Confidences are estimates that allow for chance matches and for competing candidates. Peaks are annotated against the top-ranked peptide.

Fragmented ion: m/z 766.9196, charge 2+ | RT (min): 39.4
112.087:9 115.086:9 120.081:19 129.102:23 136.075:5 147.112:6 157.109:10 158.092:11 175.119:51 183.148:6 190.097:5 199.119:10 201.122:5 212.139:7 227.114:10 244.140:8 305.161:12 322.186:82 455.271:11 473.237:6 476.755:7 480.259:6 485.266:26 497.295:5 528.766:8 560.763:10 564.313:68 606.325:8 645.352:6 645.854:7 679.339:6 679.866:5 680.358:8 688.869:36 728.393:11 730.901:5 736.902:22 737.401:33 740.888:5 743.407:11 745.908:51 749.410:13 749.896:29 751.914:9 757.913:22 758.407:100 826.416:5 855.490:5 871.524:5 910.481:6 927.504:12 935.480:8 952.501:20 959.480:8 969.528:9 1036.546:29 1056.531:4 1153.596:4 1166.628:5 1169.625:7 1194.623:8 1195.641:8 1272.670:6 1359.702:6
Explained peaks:
m/z 175.12: y1 +R
m/z 322.19: y2 +F
m/z 564.31: y4 +LE
m/z 679.34: y5 +D
m/z 826.42: y6 +F
m/z 1036.55: y8 +PI
m/z 645.35: y10++ +PR
m/z 688.87: y11++ +S
m/z 244.14: b2 +RS
m/z 497.30: b4 +PR
m/z 969.53: b8
m/z 485.27: b8++
m/z 606.33: b10++ +LE
m/z 679.87: b11++ +F
m/z 157.11: y1-H2O
m/z 158.09: y1-NH3
m/z 305.16: y2-NH3
m/z 1272.67: y10-NH3
m/z 1359.70: y11-NH3
m/z 680.36: y11-NH3++
m/z 227.11: b2-NH3
m/z 952.50: b8-NH3
m/z 476.76: b8-NH3++
m/z 1194.62: b10-NH3
m/z 757.91: precursor-H2O++
m/z 758.41: precursor-NH3++
m/z 473.24: int PIFD
m/z 112.09: immonium R-NH3
m/z 120.08: immonium F
m/z 645.85: y10++ isotope
Ranked matches:
1. RSPRPIFDLEFR 0.99
Mods: none | Calculated mass: 1531.8259 Da | Precursor error: -0.8 ppm | Explained intensity: 62%

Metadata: Experimental condition: run type: standard. Peptide fragmentation: HCD. The sample consists of synthetic peptides.